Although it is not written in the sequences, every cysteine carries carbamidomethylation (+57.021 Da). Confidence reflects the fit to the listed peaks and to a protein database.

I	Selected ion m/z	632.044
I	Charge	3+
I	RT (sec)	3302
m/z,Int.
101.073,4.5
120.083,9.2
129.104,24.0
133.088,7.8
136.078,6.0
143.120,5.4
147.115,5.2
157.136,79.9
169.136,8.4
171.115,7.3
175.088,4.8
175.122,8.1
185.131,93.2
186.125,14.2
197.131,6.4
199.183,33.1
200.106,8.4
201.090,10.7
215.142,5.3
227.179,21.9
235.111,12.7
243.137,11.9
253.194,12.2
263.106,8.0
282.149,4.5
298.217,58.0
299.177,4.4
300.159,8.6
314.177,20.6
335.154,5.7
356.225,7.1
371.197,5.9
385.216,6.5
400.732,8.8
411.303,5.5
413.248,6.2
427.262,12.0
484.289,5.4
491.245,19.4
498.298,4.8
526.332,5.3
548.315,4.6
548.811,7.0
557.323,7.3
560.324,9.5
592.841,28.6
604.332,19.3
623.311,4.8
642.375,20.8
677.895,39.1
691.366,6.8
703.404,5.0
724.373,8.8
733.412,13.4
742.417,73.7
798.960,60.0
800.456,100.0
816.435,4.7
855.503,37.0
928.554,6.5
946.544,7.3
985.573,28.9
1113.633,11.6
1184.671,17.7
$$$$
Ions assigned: 175.122: y1 +R, 335.154: y2 +C, 491.245: y4 +GV, 604.332: y5 +L, 703.404: y6 +V, 800.456: y7 +P, 400.732: y7++, 928.554: y8 +K, 985.573: y9 +G, 1113.633: y10 +Q, 557.323: y10++, 1184.671: y11 +A, 592.841: y11++, 642.375: y12++ +V, 677.895: y13++ +A, 742.417: y14++ +E, 798.960: y15++ +L, 855.503: y16++ +L, 185.131: b2 +AL, 298.217: b3 +L, 411.303: b4 +L, 548.811: y10-NH3++, 733.412: y14-H2O++, 157.136: a2, 143.120: int AV-CO, 169.136: int PV-CO, 171.115: int AV, 186.125: int GK, 197.131: int PV, 199.183: int LL-CO, 200.106: int AQ, 201.090: int EA, 215.142: int LE-CO, 227.179: int LL, 243.137: int LE, 282.149: int EAV-H2O, 299.177: int VAQ, 300.159: int EAV, 314.177: int LEA, 356.225: int LLE, 371.197: int EAVA, 413.248: int LEAV, 427.262: int LLEA, 101.073: imm Q
Shortlist:
#1 ALLLEAVAQGKPVLGVCR (confidence 99%)
Mods: only the fixed ones | Elemental formula: C84H148N24O23S | Monoisotopic mass: 1893.0870 Da | Backbone bonds with an ion: 15 of 17 | From protein: Gamma-glutamyl-gamma-aminobutyrate hydrolase (BTBSAS_10167, A0A1D2KN93) | Residues: 97-114

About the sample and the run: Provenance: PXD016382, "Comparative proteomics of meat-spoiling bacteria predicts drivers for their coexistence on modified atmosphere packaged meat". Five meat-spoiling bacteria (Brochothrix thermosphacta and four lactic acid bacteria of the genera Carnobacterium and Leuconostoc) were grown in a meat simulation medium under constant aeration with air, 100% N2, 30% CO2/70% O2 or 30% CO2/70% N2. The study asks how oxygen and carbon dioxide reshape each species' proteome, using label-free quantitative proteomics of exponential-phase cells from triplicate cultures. The digest was prepared with trypsin. Instrument and fragmentation method: Q Exactive HF-X, HCD.